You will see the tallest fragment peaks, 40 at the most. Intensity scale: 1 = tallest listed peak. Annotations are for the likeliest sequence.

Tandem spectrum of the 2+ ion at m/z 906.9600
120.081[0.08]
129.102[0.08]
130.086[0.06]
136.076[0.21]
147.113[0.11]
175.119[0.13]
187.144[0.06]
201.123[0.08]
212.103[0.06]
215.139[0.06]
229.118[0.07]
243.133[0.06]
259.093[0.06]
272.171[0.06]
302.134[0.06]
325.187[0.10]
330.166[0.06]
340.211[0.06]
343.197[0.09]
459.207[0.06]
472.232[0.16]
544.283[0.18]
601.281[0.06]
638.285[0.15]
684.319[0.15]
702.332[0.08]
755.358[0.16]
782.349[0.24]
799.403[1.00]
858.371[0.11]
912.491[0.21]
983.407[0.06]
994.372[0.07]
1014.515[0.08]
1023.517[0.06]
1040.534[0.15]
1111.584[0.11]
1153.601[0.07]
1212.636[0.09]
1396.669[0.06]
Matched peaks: y1 175.119 | int. SL 201.123 | b2-H2O 212.103 | int. LE-CO 215.139 | int. LE 243.133 | int. EE 259.093 | int. ETA 302.134 | b3-H2O 325.187 | int. SLE 330.166 | b3 343.197 | int. SLEE 459.207 | b4 472.232 | y5 544.283 | b5 601.281 | b6-H2O 684.319 | b6 702.332 | b7-H2O 755.358 | y8 799.403 | y9 912.491 | b9 1014.515 | y10-NH3 1023.517 | y10 1040.534 | y12 1212.636
Candidates:
1) (carb)-VSLEETAQLPSAPQGSR - 0.90
Modified residues: carbamylation on the N-terminus; Chemical formula: C75H125N23O29; Calculated monoisotopic mass: 1811.9014 Da; Matched intensity: 66%; Taxon: Homo sapiens; Order taken from the database: V1-L3, P10-A12, P13-S16

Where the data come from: Source organism: Homo sapiens. Method-development study that tests isoelectric focusing of peptides on immobilized pH gradient (IPG) strips as a first fractionation dimension for deep shotgun proteomics of HEK293 cells. Different strip types, strip cutting schemes (e.g. 6 versus 24 pieces), peptide loads (25 µg, 250 µg, 1 mg) and elution steps were compared, with unfractionated digests as reference. Conditions of this sample: run type: fraction series; strain: HEK293; material: cells; dose: 250 µg peptide; fraction: 01. Proteolytic enzyme: trypsin. Frag. method: HCD.